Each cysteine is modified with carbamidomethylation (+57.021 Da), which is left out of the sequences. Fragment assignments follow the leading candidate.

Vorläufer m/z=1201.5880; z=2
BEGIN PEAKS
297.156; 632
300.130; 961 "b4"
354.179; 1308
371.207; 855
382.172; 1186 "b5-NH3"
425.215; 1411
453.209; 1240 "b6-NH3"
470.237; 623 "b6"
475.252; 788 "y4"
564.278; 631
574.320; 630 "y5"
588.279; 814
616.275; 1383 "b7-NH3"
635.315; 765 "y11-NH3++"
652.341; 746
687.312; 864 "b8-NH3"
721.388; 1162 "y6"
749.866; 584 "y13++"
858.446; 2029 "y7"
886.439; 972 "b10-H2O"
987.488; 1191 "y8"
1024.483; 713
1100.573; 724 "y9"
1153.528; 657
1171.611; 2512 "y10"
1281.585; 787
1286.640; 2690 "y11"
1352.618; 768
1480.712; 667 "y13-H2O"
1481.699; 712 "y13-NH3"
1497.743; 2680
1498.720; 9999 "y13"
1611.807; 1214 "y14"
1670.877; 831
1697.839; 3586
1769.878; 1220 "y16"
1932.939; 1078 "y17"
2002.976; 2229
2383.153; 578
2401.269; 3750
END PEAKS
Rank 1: GANGVAYASLPDN[Deamidated]AIEHFVEQAK
Confidence in the match: 99%
PTMs: deamidation on N13; Precursor error: +2.7 ppm; Share of listed intensity explained: 61%; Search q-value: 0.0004; Protein: Pyruvate carboxylase (SMACR_05967, A0A8S8ZUM7); Protein positions: 618-640; Species: Sordaria macrospora

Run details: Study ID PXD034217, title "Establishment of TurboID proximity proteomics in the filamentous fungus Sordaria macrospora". The specimen is from Sordaria macrospora. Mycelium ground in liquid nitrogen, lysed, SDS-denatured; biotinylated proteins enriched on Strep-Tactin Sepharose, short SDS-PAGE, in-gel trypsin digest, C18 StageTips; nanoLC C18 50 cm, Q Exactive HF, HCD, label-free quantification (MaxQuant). Experimental condition: material: mycelium; medium: Sordaria Westergaard's medium with 50 nM biotin and 40 mg/L arginine; time: 4 days growth; treatment: biotin boost 10 µM, 30 min; extract: biotin affinity purification (Strep-Tactin). The enzyme used for digestion was trypsin. Instrument used: Q Exactive HF. These are deconvoluted peaks, so an ion of higher charge, the precursor included, can appear at its 1+ m/z.